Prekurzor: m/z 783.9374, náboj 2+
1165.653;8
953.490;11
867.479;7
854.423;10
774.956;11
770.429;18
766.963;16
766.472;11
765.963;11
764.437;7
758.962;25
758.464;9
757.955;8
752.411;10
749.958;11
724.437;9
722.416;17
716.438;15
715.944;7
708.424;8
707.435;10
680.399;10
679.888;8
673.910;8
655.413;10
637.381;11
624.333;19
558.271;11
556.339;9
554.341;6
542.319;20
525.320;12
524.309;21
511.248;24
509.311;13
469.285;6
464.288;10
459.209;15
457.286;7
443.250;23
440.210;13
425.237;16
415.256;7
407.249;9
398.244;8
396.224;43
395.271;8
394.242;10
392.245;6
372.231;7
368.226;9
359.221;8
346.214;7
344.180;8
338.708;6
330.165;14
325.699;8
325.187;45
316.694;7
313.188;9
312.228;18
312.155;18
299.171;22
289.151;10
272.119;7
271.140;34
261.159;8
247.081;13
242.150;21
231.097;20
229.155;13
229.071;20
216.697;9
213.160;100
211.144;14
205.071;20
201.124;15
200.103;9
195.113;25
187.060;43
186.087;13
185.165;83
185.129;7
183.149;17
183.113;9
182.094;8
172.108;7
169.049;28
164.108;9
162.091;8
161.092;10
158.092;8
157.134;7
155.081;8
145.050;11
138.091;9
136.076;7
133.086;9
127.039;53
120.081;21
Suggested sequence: VIVTEIDPINALQAA
Reliability: fair
Other candidates: VLVTEIDPINALQAA (speculative)
Leucine and isoleucine cannot be told apart here.
Observed mass: 1565.860 Da
Peak labels, assuming the first:
161.092  y2
289.151  y3
213.160  b2
312.228  b3
542.319  b5
770.429  b7
867.479  b8
1165.653  b11
271.140  y3-H2O
524.309  b5-H2O
752.411  b7-H2O
185.165  a2
299.171  internal-INA
312.155  internal-VTE-H2O
313.188  internal-ALQ
325.187  internal-PIN
330.165  internal-VTE
344.180  internal-TEI
396.224  internal-PINA
440.210  internal-DPIN
443.250  internal-IVTE
459.209  internal-TEID
509.311  internal-PINAL

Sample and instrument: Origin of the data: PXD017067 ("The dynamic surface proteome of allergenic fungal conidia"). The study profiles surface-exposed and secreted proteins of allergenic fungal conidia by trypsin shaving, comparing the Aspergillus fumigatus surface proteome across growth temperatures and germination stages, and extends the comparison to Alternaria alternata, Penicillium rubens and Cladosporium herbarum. Live conidia washed in ammonium bicarbonate, shaved with trypsin for 5 min, filtered and dried; secreted proteins purified by C4 SPE and digested. Nano-RSLC C18 reversed-phase, Q Exactive Plus/HF, positive mode, Top10 DDA with HCD. Digestion was done with trypsin.